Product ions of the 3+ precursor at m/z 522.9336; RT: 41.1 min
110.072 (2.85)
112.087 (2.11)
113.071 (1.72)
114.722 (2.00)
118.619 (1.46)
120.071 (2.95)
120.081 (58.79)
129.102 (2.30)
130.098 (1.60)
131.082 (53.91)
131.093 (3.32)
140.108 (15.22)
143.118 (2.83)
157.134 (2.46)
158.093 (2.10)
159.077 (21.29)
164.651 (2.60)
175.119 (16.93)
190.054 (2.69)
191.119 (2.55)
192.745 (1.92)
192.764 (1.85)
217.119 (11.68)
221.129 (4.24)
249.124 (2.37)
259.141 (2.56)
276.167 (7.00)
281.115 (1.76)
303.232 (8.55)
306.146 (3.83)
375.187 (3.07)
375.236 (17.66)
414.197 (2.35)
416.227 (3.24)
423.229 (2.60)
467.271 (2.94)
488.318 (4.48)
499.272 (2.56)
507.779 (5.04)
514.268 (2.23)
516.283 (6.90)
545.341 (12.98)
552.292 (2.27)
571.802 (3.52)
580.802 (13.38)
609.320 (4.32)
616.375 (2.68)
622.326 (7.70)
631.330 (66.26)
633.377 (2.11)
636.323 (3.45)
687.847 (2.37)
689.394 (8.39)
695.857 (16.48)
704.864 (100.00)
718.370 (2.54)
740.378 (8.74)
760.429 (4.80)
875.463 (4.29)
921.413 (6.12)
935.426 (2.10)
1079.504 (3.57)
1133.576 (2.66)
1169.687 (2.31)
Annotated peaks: 175.12 is y1 +R, 276.17 is y2 +T, 375.24 is y3 +V, 488.32 is y4 +L, 545.34 is y5 +G, 689.39 is y7 +GS, 760.43 is y8 +A, 875.46 is y9 +D, 516.28 is y10++ +R, 580.80 is y11++ +E, 631.33 is y12++ +T, 704.86 is y13++ +F, 740.38 is y14++ +A, 159.08 is b2 +SA, 306.15 is b3 +F, 935.43 is b9, 158.09 is y1-NH3, 259.14 is y2-NH3, 571.80 is y11-H2O++, 622.33 is y12-H2O++, 695.86 is y13-H2O++, 687.85 is b14-H2O++, 131.08 is a2, 221.13 is int. FT-CO, 249.12 is int. FT, 112.09 is immonium R-NH3, 120.08 is immonium F
Peptide call: SAFTERDAGSGLVTR
ID confidence: 99%
Calculated monoisotopic mass: 1565.7798 Da; Mass error: -0.5 ppm; Intensity explained: 78%; Cleavages seen: 14 of 14; From protein: Chitobiosyldiphosphodolichol beta-mannosyltransferase (ALG1, Q9BT22); Protein positions: 258-272; Species: Homo sapiens

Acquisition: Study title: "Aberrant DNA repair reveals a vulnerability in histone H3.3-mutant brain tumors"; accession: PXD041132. Sample source (organism): Homo sapiens. Sample details: strain: U2OS; material: cells (histone gel bands from total extract). Protein digestion was performed with trypsin. Instrument and fragmentation method: Q Exactive HF, HCD.